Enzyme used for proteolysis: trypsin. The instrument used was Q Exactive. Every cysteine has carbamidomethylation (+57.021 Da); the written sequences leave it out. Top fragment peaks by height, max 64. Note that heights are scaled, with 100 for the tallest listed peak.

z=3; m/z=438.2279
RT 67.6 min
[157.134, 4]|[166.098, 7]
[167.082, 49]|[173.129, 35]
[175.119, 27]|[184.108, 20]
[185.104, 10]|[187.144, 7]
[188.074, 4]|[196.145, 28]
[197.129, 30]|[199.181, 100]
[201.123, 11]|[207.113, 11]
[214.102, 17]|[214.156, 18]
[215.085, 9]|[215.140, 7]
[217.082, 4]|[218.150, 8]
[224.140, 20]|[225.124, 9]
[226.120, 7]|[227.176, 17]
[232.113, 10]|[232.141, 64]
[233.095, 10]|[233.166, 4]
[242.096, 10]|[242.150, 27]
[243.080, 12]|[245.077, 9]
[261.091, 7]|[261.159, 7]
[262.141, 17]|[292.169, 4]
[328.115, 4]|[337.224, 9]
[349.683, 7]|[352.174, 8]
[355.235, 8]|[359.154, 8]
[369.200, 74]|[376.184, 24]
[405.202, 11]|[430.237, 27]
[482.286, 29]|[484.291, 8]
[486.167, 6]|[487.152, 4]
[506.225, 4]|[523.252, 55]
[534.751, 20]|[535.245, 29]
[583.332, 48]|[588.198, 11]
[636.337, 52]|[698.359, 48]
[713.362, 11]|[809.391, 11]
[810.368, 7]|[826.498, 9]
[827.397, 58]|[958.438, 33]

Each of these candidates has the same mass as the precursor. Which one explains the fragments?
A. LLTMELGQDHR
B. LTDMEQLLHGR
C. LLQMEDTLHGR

Choose C, LLQMEDTLHGR.

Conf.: secure, 99%
Fragment ions: 175.119 is y1; 185.104 is y3^2+; 187.144 is int. TL-CO; 197.129 is int. TL-H2O; 199.181 is a2; 214.156 is int. LQ-CO; 215.140 is int. TL; 217.082 is int. DT; 227.176 is b2; 232.141 is y2; 233.095 is int. ME-CO; 242.150 is int. LQ; 243.080 is int. ME-H2O; 245.077 is int. ED; 261.091 is int. ME; 292.169 is y5^2+; 337.224 is b3-H2O; 349.683 is y6^2+; 352.174 is y3-NH3; 355.235 is b3; 369.200 is y3; 405.202 is y7-H2O^2+; 482.286 is y4; 534.751 is y9-H2O^2+; 535.245 is y9-NH3^2+; 583.332 is y5; 698.359 is y6; 809.391 is y7-H2O; 810.368 is y7-NH3; 827.397 is y7; 958.438 is y8